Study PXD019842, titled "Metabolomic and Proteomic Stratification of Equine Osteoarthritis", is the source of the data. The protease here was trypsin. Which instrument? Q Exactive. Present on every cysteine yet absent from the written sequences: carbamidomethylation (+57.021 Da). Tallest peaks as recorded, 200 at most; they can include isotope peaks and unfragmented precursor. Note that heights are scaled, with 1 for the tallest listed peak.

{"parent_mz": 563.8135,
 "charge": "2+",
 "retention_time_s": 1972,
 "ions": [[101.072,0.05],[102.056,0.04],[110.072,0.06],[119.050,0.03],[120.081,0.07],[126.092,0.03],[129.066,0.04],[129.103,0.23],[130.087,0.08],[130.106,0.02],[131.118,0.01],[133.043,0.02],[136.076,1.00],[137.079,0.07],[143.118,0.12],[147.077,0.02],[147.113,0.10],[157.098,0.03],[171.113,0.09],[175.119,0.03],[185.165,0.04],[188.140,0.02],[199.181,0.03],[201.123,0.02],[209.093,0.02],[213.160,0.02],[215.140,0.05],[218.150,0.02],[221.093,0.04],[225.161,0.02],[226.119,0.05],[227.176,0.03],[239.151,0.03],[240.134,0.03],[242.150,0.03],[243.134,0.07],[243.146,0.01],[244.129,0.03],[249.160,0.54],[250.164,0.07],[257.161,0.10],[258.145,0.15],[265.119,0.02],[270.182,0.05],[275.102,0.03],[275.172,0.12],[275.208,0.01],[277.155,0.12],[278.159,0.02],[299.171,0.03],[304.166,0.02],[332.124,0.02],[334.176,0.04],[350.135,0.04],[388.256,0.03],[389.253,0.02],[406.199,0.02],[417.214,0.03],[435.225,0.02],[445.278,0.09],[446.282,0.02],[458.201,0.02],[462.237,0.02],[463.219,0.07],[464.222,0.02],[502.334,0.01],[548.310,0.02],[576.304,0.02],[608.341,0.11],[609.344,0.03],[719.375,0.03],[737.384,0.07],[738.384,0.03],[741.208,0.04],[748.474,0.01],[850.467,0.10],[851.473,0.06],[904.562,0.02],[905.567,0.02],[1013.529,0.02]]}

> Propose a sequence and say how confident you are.
LYLEYGIQK (prob. 99%)

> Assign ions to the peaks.
mz,ion
147.11,y1
275.17,y2
388.26,y3
445.28,y4
608.34,y5
737.38,y6
850.47,y7
1013.53,y8
277.16,b2
129.10,y1-H2O
130.09,y1-NH3
257.16,y2-H2O
258.15,y2-NH3
719.38,y6-H2O
249.16,a2
143.12,internal GI-CO
171.11,internal GI
215.14,internal LE-CO
221.09,internal YG
242.15,internal IQ
243.13,internal LE
299.17,internal GIQ
332.12,internal EYG-H2O
334.18,internal YGI
350.14,internal EYG
406.20,internal YLE
462.24,internal YGIQ
463.22,internal LEYG
101.07,immonium Q
102.06,immonium E
136.08,immonium Y
130.11,y1-H2O 13C
137.08,immonium Y 13C
250.16,a2 13C
278.16,b2 13C
446.28,y4 13C
464.22,internal LEYG 13C
609.34,y5 13C
738.38,y6 13C
851.47,y7 13C
Looks chimeric with: VGLVAVDKGVFVLNKK, charge 3, m/z 562.68; its peaks: b2 157.10, b3 270.18, y2 275.21, y3 389.25, y4 502.33, y6 748.47, y8 904.56